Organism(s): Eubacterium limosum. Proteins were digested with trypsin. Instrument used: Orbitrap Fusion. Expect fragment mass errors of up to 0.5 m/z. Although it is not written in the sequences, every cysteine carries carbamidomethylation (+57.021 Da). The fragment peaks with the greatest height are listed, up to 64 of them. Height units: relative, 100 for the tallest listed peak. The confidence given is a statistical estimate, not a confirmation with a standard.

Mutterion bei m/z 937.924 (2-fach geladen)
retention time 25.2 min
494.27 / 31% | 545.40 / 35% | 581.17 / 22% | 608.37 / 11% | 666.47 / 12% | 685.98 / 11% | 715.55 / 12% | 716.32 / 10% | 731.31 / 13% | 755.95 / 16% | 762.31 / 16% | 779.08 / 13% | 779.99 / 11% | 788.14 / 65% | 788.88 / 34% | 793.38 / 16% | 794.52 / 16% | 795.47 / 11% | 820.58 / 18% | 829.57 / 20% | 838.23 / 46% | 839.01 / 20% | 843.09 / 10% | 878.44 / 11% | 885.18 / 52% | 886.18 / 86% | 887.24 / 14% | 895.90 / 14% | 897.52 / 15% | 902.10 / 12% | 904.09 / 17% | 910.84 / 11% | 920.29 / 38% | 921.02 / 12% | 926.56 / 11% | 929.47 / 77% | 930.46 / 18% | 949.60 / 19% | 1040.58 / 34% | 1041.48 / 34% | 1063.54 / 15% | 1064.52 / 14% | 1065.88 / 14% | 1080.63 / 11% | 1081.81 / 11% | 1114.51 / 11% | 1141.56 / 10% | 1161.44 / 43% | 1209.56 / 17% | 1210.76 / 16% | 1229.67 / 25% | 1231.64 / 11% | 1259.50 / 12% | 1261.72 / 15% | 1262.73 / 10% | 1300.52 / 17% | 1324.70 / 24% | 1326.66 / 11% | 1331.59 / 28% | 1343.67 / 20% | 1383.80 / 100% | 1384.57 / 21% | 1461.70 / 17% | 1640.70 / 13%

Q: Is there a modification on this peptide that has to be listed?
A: None to report.

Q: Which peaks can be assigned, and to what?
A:
545.40,y5
666.47,b6
820.58,y7
838.23,y14++
926.56,b8
949.60,y8
1063.54,y9-NH3
1080.63,y9
1209.56,y10
1324.70,y11
1461.70,y12

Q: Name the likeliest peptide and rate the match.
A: SIVNHDEMECDLVSAR, probability 0.99